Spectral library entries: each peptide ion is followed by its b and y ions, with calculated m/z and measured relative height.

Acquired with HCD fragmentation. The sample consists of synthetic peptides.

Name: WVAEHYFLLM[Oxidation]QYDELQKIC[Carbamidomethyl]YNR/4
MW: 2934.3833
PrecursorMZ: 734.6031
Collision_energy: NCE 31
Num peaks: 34
175.119 517 y1
286.155 358 b2
289.162 88 y2
312.150 128 b5²⁺
393.682 70 b6²⁺
427.221 201 y6²⁺
452.225 268 y3
491.250 178 y7²⁺
523.758 149 b8²⁺
547.792 235 y8²⁺
592.940 223 y13³⁺
612.256 777 y4
623.294 234 b5
668.329 132 y15³⁺
669.827 683 y10²⁺
725.340 883 y5
751.359 999 y11²⁺
786.357 238 b6
815.388 577 y12²⁺
817.393 216 y18³⁺
853.435 579 y6
856.893 366 b13²⁺
884.086 390 y20³⁺
888.906 731 y13²⁺
917.109 173 y21³⁺
933.425 248 b7
945.448 403 y14²⁺
981.493 503 y7
1001.990 210 y15²⁺
1046.509 599 b8
1075.524 181 y16²⁺
1094.578 178 y8
1159.594 253 b9
1223.620 142 y9

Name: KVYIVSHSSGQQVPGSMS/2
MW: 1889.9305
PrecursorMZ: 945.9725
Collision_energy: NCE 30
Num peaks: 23
228.171 11 b2
237.090 31 y2
324.122 25 y3
381.144 19 y4
391.234 15 b3
478.197 999 y5
504.318 20 b4
577.265 63 y6
593.814 37 b11²⁺
603.386 30 b5
657.844 163 b12²⁺
690.419 10 b6
707.378 113 b13²⁺
755.904 13 b14²⁺
784.415 8 b15²⁺
827.477 36 b7
827.931 16 b16²⁺
914.509 34 b8
1001.541 13 b9
1058.563 15 b10
1186.621 75 b11
1314.680 87 b12
1413.749 179 b13

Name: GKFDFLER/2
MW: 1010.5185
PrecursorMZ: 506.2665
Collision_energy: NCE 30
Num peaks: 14
175.119 114 y1
186.124 376 b2
304.162 60 y2
333.192 98 b3
413.708 8 y6²⁺
417.246 64 y3
448.219 49 b4
477.756 75 y7²⁺
564.314 290 y4
595.287 11 b5
679.341 401 y5
708.372 6 b6
826.409 999 y6
837.414 14 b7

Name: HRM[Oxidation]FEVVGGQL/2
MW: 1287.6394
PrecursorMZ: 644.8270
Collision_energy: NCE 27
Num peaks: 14
132.102 124 y1
260.160 211 y2
359.160 131 b5²⁺
374.203 231 y4
408.695 370 b6²⁺
458.229 416 b7²⁺
473.272 181 y5
486.740 151 b8²⁺
515.250 315 b9²⁺
579.280 999 b10²⁺
816.382 473 b6
915.451 782 b7
972.472 184 b8
1029.493 352 b9

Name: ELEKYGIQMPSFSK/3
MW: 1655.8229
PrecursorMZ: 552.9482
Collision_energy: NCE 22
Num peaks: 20
147.113 12 y1
234.145 11 y2
243.134 30 b2
283.153 227 y5²⁺
348.673 73 y6²⁺
381.213 11 y3
412.702 100 y7²⁺
468.245 41 y4
481.253 43 b8²⁺
565.298 999 y5
579.287 52 y10²⁺
643.334 82 y11²⁺
696.339 418 y6
707.855 250 y12²⁺
720.356 35 b6
755.866 10 b13²⁺
764.397 29 y13²⁺
824.397 171 y7
833.440 49 b7
961.499 50 b8

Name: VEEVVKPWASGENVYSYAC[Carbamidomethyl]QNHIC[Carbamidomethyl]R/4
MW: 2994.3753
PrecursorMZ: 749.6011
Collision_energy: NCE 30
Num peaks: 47
175.119 97 y1
229.118 999 b2
293.150 17 y4²⁺
335.150 265 y2
350.171 19 y5²⁺
358.161 468 b3
448.234 145 y3
457.229 242 b4
484.266 22 b8²⁺
494.216 113 y7²⁺
529.735 170 y8²⁺
556.298 88 b5
585.293 136 y4
605.263 11 y14³⁺
611.266 203 y9²⁺
654.782 438 y10²⁺
684.393 12 b6
699.336 135 y5
713.354 46 b13²⁺
736.314 680 y11²⁺
762.888 38 b14²⁺
771.337 86 y19³⁺
785.848 80 y12²⁺
814.036 96 y20³⁺
827.394 108 y6
842.870 103 y13²⁺
847.058 21 y21³⁺
880.081 17 y22³⁺
923.095 100 y23³⁺
935.902 41 y15²⁺
966.110 30 y24³⁺
969.468 66 b17²⁺
979.418 80 y16²⁺
987.425 190 y7
1014.936 63 y17²⁺
1038.562 39 b9
1058.462 162 y8
1107.976 32 y18²⁺
1125.594 25 b10
1156.502 260 y19²⁺
1182.615 18 b11
1220.550 22 y20²⁺
1221.525 88 y9
1308.557 147 y10
1311.658 29 b12
1425.701 32 b13
1471.620 79 y11

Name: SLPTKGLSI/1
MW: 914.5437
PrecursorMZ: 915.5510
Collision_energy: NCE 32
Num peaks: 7
201.123 96 b2
517.334 609 y5
584.340 714 b6
618.382 69 y6
697.424 478 b7
715.435 999 y7
784.456 109 b8